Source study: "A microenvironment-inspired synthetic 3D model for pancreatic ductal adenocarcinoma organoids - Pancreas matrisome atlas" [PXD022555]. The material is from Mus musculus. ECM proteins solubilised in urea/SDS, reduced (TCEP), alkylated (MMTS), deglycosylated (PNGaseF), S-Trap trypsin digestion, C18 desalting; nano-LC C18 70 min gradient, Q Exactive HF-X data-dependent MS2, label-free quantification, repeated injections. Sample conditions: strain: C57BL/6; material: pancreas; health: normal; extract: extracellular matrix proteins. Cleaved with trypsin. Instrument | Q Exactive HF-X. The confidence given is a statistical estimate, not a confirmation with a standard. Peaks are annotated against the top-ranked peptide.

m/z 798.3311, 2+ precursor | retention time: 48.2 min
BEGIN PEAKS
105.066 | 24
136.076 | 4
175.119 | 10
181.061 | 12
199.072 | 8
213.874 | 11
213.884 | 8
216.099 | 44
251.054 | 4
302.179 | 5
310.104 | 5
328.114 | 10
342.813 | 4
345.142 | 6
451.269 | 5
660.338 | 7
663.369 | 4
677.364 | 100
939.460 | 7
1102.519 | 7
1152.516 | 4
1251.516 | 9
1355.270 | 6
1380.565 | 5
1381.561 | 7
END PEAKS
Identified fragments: immonium Y at 136.076, y1 at 175.119, b2-NH3 at 199.072, b2 at 216.099, b3-NH3 at 328.114, b3 at 345.142, y3 at 451.269, y5-NH3 at 660.338, y5 at 677.364, y7 at 939.460, y8 at 1102.519, y9 at 1251.516, y10 at 1380.565, y10 iso1 at 1381.561
Likeliest peptide: SQEC[Methylthio]YFDPELYR 99%
PTMs: methylthio (MMTS) blocking on C4; Share of listed intensity explained: 73%; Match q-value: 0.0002; Protein: Laminin subunit gamma-1 (Lamc1, P02468); Organism: Mus musculus; Observed mass: 1594.648 Da